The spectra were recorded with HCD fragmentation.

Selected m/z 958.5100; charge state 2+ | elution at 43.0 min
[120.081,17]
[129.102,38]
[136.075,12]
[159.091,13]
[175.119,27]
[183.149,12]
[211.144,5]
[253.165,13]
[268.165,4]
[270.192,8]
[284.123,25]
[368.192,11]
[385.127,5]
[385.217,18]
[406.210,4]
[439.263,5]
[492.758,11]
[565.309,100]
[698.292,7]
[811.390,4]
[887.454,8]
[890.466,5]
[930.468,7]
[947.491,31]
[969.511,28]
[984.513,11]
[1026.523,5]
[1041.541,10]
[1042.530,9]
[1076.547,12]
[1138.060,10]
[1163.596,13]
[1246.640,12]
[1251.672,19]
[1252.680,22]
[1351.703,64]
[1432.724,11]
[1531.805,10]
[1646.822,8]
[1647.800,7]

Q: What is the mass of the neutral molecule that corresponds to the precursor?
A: With 1.00728 as the proton mass, (m/z − 1.00728) × 2 = 1915.005 Da.

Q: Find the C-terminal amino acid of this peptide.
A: Arginine, R.

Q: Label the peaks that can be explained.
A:
  175.119 y1 +R
  565.309 y5
  890.466 y8 +PID
  947.491 y9 +G
  1076.547 y10 +E
  1246.640 y12 +GI
  1432.724 y13 +W
  1531.805 y14 +V
  1646.822 y15 +D
  270.192 b2 +IR
  385.217 b3 +D
  969.511 b8
  1026.523 b9 +G
  1351.703 b12 +PID
  406.210 y3-NH3
  930.468 y9-NH3
  253.165 b2-NH3
  368.192 b3-NH3
  183.149 internal PI-CO
  211.144 internal PI
  268.165 internal GPI
  284.123 internal EGP
  120.081 imm. F
  159.091 imm. W

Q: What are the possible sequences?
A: IRDVWGIEGPIDAAFTR (99%)

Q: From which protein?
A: Vitronectin (VTN, P04004), residues 196 to 212.

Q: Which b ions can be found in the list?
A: b2, b3, b8, b9 and b12.